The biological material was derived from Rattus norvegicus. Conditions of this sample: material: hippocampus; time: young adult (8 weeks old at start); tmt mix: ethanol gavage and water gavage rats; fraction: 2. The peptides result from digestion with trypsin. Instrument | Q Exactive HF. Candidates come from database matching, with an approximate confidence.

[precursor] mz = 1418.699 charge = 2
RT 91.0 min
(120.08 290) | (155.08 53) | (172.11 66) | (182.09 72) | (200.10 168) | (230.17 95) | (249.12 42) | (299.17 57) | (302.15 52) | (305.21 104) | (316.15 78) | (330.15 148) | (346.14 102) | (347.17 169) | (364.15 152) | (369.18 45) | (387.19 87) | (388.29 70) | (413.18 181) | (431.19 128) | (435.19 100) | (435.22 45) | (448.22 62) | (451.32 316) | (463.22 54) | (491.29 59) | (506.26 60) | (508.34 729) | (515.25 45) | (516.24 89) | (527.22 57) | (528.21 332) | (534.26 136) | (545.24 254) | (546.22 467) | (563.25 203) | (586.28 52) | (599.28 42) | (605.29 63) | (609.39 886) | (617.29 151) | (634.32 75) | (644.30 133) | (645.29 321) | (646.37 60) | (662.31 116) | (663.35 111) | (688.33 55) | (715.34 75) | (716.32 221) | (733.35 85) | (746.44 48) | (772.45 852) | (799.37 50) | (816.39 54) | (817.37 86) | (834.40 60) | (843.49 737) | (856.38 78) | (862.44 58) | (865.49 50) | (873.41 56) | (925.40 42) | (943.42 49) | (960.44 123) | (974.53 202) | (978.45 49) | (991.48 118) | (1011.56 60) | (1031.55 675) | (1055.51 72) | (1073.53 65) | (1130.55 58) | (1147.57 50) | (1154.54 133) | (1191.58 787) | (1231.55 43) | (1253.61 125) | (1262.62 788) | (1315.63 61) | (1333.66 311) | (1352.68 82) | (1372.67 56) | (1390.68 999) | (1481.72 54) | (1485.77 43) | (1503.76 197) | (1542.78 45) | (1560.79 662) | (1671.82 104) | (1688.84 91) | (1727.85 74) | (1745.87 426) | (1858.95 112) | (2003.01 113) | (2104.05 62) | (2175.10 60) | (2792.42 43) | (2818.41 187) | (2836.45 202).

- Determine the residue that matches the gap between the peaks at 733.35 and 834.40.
  Between the peaks lies a gap of 101.05, matching threonine (T), for which the residue mass is 101.05.

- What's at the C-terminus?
  It is lysine (K).

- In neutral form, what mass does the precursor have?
  2835.383 Da, where the mass equals 2 times (m/z − 1.00728).

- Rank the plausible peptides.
  QAFTDVATGSLGQGLGAAC[Carbamidomethyl]GMAYTGK[TMTpro], confident

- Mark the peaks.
  y11+ at 1390.68, y3+ at 609.39, y4+ at 772.45, y9+ at 1262.62, y8+ at 1191.58, y5+ at 843.49, y2+ at 508.34, y7+ at 1031.55, y13+ at 1560.79, b5-NH3+ at 546.22, y15+ at 1745.87, b6-NH3+ at 645.29, y1+ at 451.32, immonium F at 120.08, b5-H2O+ at 545.24, b7-NH3+ at 716.32, b5+ at 563.25, y6+ at 974.53, b3+ at 347.17, b2+ at 200.10, FTD internal at 364.15, b3-NH3+ at 330.15, b6-H2O+ at 644.30, b4-NH3+ at 431.19, b10-H2O+ at 960.44, b6+ at 662.31, y18+ at 2003.01, y16+ at 1858.95, y14-NH3+ at 1671.82, tag ion at 305.21, FTD-H2O internal at 346.14, AFTD internal at 435.19, y14+ at 1688.84, TDVA internal at 387.19, b8-NH3+ at 817.37, b7+ at 733.35, TDV internal at 316.15, b7-H2O+ at 715.34, a6+ at 634.32, y15-H2O+ at 1727.85, b2-H2O+ at 182.09, a2+ at 172.11, b11-H2O+ at 1073.53, b4+ at 448.22, y19+ at 2104.05, b14-H2O+ at 1315.63, b8+ at 834.40, y20+ at 2175.10, b12-H2O+ at 1130.55, LGQ internal at 299.17, b9-H2O+ at 873.41, y11-H2O+ at 1372.67, FTDV internal at 463.22, b8-H2O+ at 816.39, b10+ at 978.45, y13-H2O+ at 1542.78, FT internal at 249.12

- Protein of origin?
  Transketolase (Tkt, P50137), residues 115 to 140.